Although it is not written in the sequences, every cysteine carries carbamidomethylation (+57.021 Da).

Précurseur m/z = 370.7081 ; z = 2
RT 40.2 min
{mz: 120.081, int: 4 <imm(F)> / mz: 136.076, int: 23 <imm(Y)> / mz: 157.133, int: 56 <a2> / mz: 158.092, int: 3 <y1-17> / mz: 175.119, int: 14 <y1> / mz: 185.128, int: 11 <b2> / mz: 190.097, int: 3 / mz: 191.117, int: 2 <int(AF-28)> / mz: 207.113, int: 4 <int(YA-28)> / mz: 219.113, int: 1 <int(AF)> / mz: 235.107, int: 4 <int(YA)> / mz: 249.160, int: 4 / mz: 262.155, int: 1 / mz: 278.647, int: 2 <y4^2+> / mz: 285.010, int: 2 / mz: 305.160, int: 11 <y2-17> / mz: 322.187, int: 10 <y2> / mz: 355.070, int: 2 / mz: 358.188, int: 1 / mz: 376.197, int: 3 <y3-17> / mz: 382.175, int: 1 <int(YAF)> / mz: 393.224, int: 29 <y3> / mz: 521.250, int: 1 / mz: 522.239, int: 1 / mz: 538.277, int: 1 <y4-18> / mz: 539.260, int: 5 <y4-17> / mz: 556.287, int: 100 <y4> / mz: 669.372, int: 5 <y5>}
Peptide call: ALYAFR [secure]
PTMs: none | Precursor mass error: -0.1 ppm | Bonds covered: 5 of 5 | Protein's organism: Homo sapiens | Neutral mass: 739.402 Da | Residues the ladder does not order: none

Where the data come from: The sample material stems from Homo sapiens. Peptides were produced with trypsin as the protease. Precursor fragmentation: HCD.